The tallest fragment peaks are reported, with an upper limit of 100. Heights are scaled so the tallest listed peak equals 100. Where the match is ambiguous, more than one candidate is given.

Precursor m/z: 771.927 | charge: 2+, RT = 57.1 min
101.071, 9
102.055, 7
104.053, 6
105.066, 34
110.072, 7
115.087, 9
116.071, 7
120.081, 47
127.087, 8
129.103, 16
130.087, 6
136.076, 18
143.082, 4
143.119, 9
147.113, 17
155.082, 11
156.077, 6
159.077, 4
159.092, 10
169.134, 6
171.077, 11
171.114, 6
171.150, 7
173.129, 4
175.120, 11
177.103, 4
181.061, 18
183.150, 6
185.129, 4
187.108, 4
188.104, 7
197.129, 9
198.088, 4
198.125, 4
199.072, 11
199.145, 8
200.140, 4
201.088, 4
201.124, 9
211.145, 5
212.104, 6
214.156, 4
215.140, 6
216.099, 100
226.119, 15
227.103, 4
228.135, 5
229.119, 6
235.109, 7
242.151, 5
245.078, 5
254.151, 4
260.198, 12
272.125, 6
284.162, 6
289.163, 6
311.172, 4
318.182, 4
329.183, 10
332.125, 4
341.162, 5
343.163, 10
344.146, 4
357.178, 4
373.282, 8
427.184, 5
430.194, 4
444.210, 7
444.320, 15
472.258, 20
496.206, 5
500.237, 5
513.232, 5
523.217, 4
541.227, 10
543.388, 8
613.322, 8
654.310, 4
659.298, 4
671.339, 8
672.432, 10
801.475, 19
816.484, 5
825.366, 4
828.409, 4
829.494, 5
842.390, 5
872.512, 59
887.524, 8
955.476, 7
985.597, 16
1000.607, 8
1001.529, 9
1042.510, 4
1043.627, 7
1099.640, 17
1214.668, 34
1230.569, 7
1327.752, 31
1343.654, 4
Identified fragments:
147.113: y1
260.198: y2
373.282: y3
444.320: y4
543.388: y5
672.432: y6
801.475: y7
872.512: y8
985.597: y9
1099.640: y10
1214.668: y11
1327.752: y12
216.099: b2
329.183: b3
444.210: b4
671.339: b6
129.103: y1-18
130.087: y1-17
198.088: b2-18
199.072: b2-17
311.172: b3-18
427.184: b4-17
541.227: b5-17
654.310: b6-17
188.104: a2
143.119: internal VA-28
171.114: internal VA
185.129: internal LA
200.140: internal NL-28
201.088: internal AQ(deam)
201.124: internal LD-28
214.156: internal QL-28
228.135: internal NL
229.119: internal LD
242.151: internal QL
343.163: internal LDN
357.178: internal QLD
101.071: imm Q
102.055: imm E
Best hit: SQLDNLAQ(deam)EVALLK 0.99
Intensity explained: 52%
Bond coverage: 12 of 13
Precursor neutral mass: 1541.839 Da
Residues whose order the peaks leave open: S1-Q2

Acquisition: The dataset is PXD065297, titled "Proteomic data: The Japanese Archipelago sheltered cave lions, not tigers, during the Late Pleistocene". Conditions of this sample: organism: Panthera tigris; material: bone; setting: modern museum specimen; extract: ammonium bicarbonate extraction, trypsin digestion. The peptides result from digestion with trypsin. Instrument and fragmentation method: Orbitrap Exploris 480, HCD.